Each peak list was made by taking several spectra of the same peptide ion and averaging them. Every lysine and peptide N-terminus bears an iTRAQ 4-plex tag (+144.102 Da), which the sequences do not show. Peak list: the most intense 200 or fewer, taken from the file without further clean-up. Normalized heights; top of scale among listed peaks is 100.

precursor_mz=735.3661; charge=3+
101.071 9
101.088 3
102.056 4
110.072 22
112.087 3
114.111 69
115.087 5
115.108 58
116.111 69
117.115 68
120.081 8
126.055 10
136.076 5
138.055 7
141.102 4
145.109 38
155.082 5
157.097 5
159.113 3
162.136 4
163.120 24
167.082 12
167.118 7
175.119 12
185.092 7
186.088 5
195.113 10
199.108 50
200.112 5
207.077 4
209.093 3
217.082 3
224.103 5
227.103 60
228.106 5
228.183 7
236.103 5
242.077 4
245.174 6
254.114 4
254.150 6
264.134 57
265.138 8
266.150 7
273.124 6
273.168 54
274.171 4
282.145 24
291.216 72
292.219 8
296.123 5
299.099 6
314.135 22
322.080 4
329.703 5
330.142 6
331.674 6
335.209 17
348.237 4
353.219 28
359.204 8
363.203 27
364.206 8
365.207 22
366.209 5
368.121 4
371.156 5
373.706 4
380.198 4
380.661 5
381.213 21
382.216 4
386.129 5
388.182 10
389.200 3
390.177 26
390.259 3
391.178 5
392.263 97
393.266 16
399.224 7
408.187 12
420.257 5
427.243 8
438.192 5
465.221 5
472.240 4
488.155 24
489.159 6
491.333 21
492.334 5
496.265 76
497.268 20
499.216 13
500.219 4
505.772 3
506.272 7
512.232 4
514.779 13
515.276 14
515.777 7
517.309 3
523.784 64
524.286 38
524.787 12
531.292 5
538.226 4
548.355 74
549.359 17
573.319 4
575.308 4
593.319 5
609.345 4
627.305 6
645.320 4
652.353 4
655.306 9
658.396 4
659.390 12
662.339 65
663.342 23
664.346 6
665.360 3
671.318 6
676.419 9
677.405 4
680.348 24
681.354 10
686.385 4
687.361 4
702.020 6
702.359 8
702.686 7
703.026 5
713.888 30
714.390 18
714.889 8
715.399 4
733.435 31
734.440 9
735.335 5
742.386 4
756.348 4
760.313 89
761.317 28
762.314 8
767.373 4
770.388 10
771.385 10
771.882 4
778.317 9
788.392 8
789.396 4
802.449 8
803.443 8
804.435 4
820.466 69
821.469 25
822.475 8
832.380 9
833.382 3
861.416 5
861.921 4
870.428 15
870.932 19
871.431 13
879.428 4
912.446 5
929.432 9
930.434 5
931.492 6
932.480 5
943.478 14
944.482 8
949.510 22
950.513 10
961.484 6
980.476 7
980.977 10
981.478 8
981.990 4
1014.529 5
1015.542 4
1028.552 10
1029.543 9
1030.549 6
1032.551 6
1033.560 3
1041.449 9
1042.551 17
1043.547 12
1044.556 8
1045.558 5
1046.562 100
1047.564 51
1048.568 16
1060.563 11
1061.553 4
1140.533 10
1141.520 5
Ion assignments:
291.22,y1 +K
392.26,y2 +T
491.33,y3 +V
548.36,y4 +G
676.42,y5 +Q
733.44,y6 +G
820.47,y7 +S
949.51,y8 +E
1046.56,y9 +P
523.78,y9²⁺
573.32,y10²⁺ +V
665.36,y12²⁺ +PS
713.89,y13²⁺ +P
273.17,b1 +Q
427.24,b3 +PG
658.40,y5-H2O
659.39,y5-NH3
329.70,y5-H2O²⁺
802.45,y7-H2O
803.44,y7-NH3
931.49,y8-H2O
932.48,y8-NH3
1028.55,y9-H2O
1029.54,y9-NH3
514.78,y9-H2O²⁺
515.28,y9-NH3²⁺
496.27,b4-H3PO4
593.32,b5-H3PO4
680.35,b6-H3PO4
760.31,b6-H2O
961.48,b9-H3PO4
1041.45,b9-H2O
1060.56,b10-H3PO4
1140.53,b10-H2O
245.17,a1
155.08,internal PG
157.10,internal GV
167.08,internal PS-H2O
167.12,internal PP-CO
185.09,internal PS
186.09,internal GQ
195.11,internal PP
199.11,internal PE-CO
209.09,internal PE-H2O
217.08,internal ES
227.10,internal PE
264.13,internal PSP-H2O
273.12,internal SGQ
282.15,internal PSP
296.12,internal PES-H2O
314.14,internal PES
322.08,internal PGS(ph)
330.14,internal SGQG
371.16,internal PESG
381.21,internal PPSV
499.22,internal PESGQ
101.07,Q immonium
102.06,E immonium
145.11,tag ion
114.11,reporter
115.11,reporter
116.11,reporter
117.12,reporter
200.11,internal PE-CO isotope
228.11,internal PE isotope
265.14,internal PSP-H2O isotope
274.17,b1 isotope
292.22,y1 isotope
382.22,internal PPSV isotope
393.27,y2 isotope
492.33,y3 isotope
497.27,b4-H3PO4 isotope
500.22,internal PESGQ isotope
515.78,y9-NH3²⁺ isotope
524.29,y9²⁺ isotope
524.79,y9²⁺ 2nd isotope
549.36,y4 isotope
681.35,b6-H3PO4 isotope
714.39,y13²⁺ isotope
714.89,y13²⁺ 2nd isotope
715.40,y13²⁺ 3rd isotope
734.44,y6 isotope
761.32,b6-H2O isotope
762.31,b6-H2O 2nd isotope
804.44,y7-NH3 isotope
821.47,y7 isotope
822.48,y7 2nd isotope
950.51,y8 isotope
1030.55,y9-NH3 isotope
1047.56,y9 isotope
1048.57,y9 2nd isotope
1061.55,b10-H3PO4 isotope
1141.52,b10-H2O isotope
Suggested sequence: QPGS(ph)PSPPSVPESGQGVTK
Estimated confidence: very high
Lower-ranked matches: -
Modified residues: phosphorylation on S4
Elemental formula: C86[13C]6H151N24[15N]2O34P
Calculated mass: 2203.0766 Da
Explained intensity: 69%
Protein: Zinc finger protein 385A (Znf385a, Q8VD12)
Species: Mus musculus

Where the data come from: The sample material stems from Mus musculus. Fragmentation type: HCD.